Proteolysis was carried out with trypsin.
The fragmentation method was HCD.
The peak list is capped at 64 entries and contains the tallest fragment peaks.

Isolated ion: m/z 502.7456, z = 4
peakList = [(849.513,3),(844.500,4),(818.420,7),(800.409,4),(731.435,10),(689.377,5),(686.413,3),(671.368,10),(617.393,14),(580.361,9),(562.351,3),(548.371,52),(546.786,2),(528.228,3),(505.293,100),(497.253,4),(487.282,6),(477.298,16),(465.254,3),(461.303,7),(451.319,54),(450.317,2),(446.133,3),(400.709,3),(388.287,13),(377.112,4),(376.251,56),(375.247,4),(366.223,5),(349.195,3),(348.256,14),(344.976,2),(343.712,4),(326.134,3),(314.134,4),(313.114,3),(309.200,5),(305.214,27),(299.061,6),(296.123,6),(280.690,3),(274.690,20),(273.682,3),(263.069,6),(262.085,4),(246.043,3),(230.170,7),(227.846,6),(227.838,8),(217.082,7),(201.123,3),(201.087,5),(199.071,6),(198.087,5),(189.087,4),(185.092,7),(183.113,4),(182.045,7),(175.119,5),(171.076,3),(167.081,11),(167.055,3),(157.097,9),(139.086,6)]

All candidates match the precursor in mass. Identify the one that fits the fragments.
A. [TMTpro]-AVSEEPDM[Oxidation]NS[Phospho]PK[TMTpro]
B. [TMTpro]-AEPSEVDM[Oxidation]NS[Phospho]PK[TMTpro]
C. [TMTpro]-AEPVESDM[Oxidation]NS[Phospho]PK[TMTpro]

B, namely [TMTpro]-AEPSEVDM[Oxidation]NS[Phospho]PK[TMTpro]. How many b and y ions match? 5 for A, 7 for B and 5 for C.

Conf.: 0.99
What each peak is:
451.319: y1
548.371: y2
274.690: y2++
376.251: b1
505.293: b2
689.377: b4
818.420: b5
617.393: y3-H3PO4
309.200: y3-H3PO4++
731.435: y4-H3PO4
366.223: y4-H3PO4++
497.253: y6-H3PO4++
546.786: y7-H3PO4++
487.282: b2-H2O
671.368: b4-H2O
800.409: b5-H2O
348.256: a1
477.298: a2
157.097: internal PS-CO
167.081: internal PS-H2O
185.092: internal PS
189.087: internal SE-CO
199.071: internal SE-H2O
217.082: internal SE
262.085: internal M[Oxidation]N
263.069: internal DM[Oxidation]
296.123: internal EPS-H2O
314.134: internal EPS
377.112: internal DM[Oxidation]N
528.228: internal PSEVD
305.214: cleaved tag